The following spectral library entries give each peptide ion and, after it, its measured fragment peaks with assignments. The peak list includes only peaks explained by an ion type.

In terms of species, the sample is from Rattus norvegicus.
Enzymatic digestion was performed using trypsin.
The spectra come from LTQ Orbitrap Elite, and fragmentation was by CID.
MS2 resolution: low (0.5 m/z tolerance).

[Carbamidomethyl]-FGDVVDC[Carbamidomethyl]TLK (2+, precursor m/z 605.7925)
177.2 (7) = a1 | 262.2 (15) = b2 | 377.1 (37) = b3 | 378.2 (5) = b3 isotope | 448.2 (19) = a4 | 476.2 (44) = b4 | 477.3 (8) = b4 isotope | 521.2 (18) = y4 | 522.2 (4) = y4 isotope | 596.6 (60) = p-H2O++ |
636.3 (57) = y5 | 637.4 (10) = y5 isotope | 690.4 (11) = b6 | 691.4 (4) = b6 isotope | 735.3 (100) = y6 | 736.4 (30) = y6 isotope | 834.5 (30) = y7 | 835.4 (9) = y7 isotope | 949.5 (49) = y8 | 950.4 (15) = y8 isotope |
1006.5 (25) = y9 | 1007.5 (10) = y9 isotope | 1046.4 (5) = b9-H2O | 1047.4 (3) = b9-H2O isotope
Conf.: 0.90